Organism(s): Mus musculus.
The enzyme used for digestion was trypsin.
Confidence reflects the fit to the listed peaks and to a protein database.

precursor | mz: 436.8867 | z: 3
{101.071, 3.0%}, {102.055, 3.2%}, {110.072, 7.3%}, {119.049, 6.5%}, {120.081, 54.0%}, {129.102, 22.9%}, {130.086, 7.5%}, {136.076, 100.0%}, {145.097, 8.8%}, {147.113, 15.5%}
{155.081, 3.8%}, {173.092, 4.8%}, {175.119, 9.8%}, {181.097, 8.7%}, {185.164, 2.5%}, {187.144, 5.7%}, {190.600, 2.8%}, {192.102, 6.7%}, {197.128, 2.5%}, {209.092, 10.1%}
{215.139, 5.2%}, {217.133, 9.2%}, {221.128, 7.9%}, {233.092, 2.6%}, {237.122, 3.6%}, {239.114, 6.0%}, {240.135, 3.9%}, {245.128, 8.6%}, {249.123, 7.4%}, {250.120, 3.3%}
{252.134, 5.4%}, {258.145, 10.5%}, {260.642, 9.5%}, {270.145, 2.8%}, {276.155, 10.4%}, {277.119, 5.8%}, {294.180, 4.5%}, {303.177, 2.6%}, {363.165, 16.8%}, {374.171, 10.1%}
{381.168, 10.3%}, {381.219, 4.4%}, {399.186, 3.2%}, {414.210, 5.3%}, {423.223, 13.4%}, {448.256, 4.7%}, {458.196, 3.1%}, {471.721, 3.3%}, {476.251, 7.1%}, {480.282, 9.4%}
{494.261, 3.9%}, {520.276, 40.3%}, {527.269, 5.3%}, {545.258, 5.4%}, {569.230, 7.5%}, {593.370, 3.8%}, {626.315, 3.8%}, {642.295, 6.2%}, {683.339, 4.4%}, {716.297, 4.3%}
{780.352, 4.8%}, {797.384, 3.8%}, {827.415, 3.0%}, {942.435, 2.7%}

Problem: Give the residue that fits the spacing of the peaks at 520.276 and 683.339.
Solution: Observed 163.063, residue mass 163.063, matched to tyrosine (Y).

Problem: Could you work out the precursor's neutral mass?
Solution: 1307.638 Da, obtained as 3 × (m/z − 1.00728).

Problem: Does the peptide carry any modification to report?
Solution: Negative.

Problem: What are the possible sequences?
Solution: EPATINYPFEK (confident, 99%)

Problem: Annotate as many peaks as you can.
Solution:
* 102.06 = a1
* 120.08 = Imm-F
* 129.10 = y1-H2O
* 130.09 = y1-NH3
* 136.08 = Imm-Y
* 145.10 = internal AT-CO
* 147.11 = y1
* 155.08 = internal AT-H2O
* 173.09 = internal AT
* 187.14 = internal TI-CO
* 197.13 = internal TI-H2O
* 209.09 = b2-H2O
* 215.14 = internal TI
* 217.13 = internal PF-CO
* 245.13 = internal PF
* 249.12 = internal FE-CO
* 258.15 = y2-H2O
* 260.64 = y4++
* 270.15 = a3
* 276.16 = y2
* 277.12 = internal FE
* 374.17 = internal PFE
* 399.19 = b4
* 423.22 = y3
* 494.26 = b5-H2O
* 520.28 = y4
* 626.32 = b6
* 683.34 = y5
* 780.35 = y6-NH3
* 797.38 = y6

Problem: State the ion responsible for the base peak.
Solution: It is Imm-Y at m/z 136.076: the immonium ion of tyrosine.

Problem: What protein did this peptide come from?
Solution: NADH dehydrogenase [ubiquinone] iron-sulfur protein 8, mitochondrial (Ndufs8, Q8K3J1), residues 80 to 90.

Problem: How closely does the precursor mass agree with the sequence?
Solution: Calculated m/z: 436.8872; error: -1.1 ppm.

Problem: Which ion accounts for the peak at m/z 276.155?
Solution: Ion: y2. m/z: 276.155. Corresponds to the last 2 residues (EK), charge 1+.